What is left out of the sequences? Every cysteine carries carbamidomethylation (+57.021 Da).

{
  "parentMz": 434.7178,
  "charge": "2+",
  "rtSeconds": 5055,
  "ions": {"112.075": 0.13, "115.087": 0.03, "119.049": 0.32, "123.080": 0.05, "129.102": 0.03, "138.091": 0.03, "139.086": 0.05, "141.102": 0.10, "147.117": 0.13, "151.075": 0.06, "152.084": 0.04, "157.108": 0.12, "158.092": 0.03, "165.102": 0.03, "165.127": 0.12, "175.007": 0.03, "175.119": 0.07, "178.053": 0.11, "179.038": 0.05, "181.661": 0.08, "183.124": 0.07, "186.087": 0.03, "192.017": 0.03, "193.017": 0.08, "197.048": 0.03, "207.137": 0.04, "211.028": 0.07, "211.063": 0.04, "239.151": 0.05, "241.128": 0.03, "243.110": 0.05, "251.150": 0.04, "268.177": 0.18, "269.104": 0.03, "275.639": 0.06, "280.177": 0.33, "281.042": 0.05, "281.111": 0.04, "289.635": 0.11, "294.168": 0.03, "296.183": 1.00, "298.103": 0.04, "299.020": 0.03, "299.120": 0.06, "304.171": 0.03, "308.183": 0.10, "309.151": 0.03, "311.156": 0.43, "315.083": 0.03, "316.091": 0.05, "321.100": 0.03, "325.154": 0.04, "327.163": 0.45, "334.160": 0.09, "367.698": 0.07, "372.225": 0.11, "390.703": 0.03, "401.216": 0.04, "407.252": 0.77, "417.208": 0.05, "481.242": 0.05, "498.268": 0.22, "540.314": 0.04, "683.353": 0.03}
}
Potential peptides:
* ANGQPPER (confidence 90%)
Formula: C35H57N13O13 | Monoisotopic mass: 867.4199 Da | Mass error: +1.3 ppm | Matched intensity: 10% | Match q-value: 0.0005 | From protein: Phenolphthiocerol/phthiocerol polyketide synthase subunit A (ppsA, P9WQE7) | Protein positions: 1122-1129 | Organism: Mycobacterium tuberculosis | Measured neutral mass: 867.421 Da | Residues whose order the peaks leave open: A1-N2, P6-E7
Fragment matches: 175.119 -> y1 | 401.216 -> y3 | 498.268 -> y4 | 683.353 -> y6 | 186.087 -> b2 | 243.110 -> b3 | 157.108 -> y1-H2O | 481.242 -> y4-NH3 | 241.128 -> y4-NH3++ | 158.092 -> a2

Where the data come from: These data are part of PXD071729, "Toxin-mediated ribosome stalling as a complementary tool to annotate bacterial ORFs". The sample was obtained from Mycobacterium tuberculosis H37Rv. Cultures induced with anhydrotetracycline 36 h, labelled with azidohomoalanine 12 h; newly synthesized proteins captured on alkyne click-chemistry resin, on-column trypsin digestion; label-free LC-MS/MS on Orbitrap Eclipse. Cleaved with trypsin. Instrument of acquisition: Orbitrap Eclipse.